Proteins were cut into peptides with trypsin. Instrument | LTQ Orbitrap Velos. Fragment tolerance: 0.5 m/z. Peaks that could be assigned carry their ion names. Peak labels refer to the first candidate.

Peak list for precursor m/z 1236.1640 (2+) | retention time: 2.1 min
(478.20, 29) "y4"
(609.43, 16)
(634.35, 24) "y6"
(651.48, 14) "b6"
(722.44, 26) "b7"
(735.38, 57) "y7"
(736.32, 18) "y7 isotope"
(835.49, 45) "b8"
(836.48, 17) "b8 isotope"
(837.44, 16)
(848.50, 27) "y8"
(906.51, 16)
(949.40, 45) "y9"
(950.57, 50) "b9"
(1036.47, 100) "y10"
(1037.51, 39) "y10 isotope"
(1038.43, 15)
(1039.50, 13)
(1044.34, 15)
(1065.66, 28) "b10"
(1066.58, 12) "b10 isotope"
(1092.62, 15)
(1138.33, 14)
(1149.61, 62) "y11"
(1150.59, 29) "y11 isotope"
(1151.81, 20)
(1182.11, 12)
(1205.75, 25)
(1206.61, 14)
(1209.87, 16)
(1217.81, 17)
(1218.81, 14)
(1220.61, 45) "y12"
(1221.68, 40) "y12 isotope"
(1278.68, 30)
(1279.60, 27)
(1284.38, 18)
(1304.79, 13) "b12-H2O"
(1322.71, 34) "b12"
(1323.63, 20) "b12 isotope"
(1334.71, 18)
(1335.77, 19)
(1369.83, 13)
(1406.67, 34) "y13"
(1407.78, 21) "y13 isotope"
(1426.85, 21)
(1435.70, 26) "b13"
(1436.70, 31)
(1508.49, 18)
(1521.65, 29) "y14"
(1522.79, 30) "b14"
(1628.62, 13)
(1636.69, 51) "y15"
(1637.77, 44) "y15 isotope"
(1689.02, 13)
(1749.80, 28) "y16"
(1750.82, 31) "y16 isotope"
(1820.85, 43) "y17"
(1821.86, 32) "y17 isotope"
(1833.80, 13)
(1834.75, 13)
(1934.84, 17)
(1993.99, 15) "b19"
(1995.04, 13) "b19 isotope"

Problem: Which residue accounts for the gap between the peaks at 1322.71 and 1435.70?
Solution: The interval measures 112.99 and matches leucine or isoleucine (L/I), residue mass 113.08.

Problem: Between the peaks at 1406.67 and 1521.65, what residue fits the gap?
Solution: Peak-to-peak difference 114.98; matches aspartate (D), residue mass 115.03.

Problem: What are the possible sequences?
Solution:
1) LPLTLIALDDWALSTITGVDSEK [99%]

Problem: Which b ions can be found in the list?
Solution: b6, b7, b8, b9, b10, b12, b13, b14 and b19.

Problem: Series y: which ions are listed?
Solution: y4, y6, y7, y8, y9, y10, y11, y12, y13, y14, y15, y16 and y17.

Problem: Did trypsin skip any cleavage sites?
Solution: No site was missed.